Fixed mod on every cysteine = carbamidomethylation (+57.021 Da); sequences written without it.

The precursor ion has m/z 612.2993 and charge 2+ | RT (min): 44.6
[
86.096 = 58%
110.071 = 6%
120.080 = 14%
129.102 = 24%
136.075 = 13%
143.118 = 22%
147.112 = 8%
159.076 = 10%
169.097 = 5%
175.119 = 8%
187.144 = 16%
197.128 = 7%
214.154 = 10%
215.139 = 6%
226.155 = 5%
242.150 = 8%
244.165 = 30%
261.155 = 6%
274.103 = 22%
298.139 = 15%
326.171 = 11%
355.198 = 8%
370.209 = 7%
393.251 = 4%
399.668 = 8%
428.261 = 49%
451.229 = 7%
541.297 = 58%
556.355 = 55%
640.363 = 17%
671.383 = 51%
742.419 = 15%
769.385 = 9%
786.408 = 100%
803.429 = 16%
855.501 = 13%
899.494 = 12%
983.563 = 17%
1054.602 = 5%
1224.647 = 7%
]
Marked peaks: {"147.112": "y1 +K", "244.165": "y2 +P", "541.297": "y5 +PAE", "640.363": "y6 +V", "803.429": "y7 +Y", "159.076": "b2 +TG", "274.103": "b3 +D", "129.102": "y1-H2O", "226.155": "y2-H2O", "355.198": "y3-H2O", "786.408": "y7-NH3", "298.139": "internal-PAE", "120.080": "immonium F", "136.075": "immonium Y"}
Best candidate: TGDFYVPAEPK
Match probability: 99%
Chemical formula: C57H82N12O18; Monoisotopic mass: 1222.5870 Da; Precursor error: -2.4 ppm; Bond coverage: 7 of 10; Residues the ladder does not order: T1-G2, P7-E9

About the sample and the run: The sample was taken from Schistosoma mansoni. Sample details: material: esophageal fragment of adult worm; time: adult, 45 days after mouse infection. The proteins were cleaved with trypsin. MS used: Q Exactive HF.